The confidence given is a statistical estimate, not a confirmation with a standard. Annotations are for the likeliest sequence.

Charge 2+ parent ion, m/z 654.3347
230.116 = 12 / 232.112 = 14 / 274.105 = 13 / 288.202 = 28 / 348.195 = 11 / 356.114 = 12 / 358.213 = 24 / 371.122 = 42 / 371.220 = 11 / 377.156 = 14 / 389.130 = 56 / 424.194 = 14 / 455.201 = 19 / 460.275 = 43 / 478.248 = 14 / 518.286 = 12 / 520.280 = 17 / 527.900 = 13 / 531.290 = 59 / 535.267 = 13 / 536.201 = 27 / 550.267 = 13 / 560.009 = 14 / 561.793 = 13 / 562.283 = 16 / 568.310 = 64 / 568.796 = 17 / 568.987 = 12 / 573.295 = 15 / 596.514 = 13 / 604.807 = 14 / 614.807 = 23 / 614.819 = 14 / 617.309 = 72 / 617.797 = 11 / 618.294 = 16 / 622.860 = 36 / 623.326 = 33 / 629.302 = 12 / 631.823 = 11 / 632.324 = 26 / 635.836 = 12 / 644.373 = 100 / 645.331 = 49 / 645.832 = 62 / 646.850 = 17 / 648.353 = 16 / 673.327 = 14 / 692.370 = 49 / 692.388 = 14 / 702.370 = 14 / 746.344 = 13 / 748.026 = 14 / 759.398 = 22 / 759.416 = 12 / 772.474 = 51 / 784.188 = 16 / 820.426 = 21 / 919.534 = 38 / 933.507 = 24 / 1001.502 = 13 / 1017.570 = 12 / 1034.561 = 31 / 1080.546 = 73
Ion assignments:
288.202 → y2 +LR
531.290 → y4 +NE
644.373 → y5 +L
772.474 → y6 +K
919.534 → y7 +F
460.275 → y7^2+
1034.561 → y8 +D
568.310 → y9^2+ +T
274.105 → b2 +(cam)-DT
389.130 → b3 +D
536.201 → b4 +F
371.122 → b3-H2O
645.331 → p-H2O^2+
645.832 → p-NH3^2+
Possible identities: {"(cam)-DTDFKLNELR": 0.85, "D(cam)TDFKLNELR": 0.05}
These differ only in where the modification sits.
PTMs: carbamidomethylation on the N-terminus; Formula: C56H90N16O20; Theoretical neutral mass: 1306.6517 Da; Error: +2.4 ppm; Matched intensity: 41%; Bond coverage: 7 of 9; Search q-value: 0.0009; Protein: Serotransferrin (TF, Q29443); Protein positions: 122-131; Neutral mass: 1306.655 Da; Order taken from the database: N7-E8, L9-R10

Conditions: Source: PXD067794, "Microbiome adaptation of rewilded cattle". Organism: Bos taurus. The sample: material: feces; setting: rewilded free-ranging herd, forest and coastal foraging; extract: microbial cell protein, in-gel tryptic digest. The protein sample was treated with trypsin for digestion. Recorded on timsTOF Pro.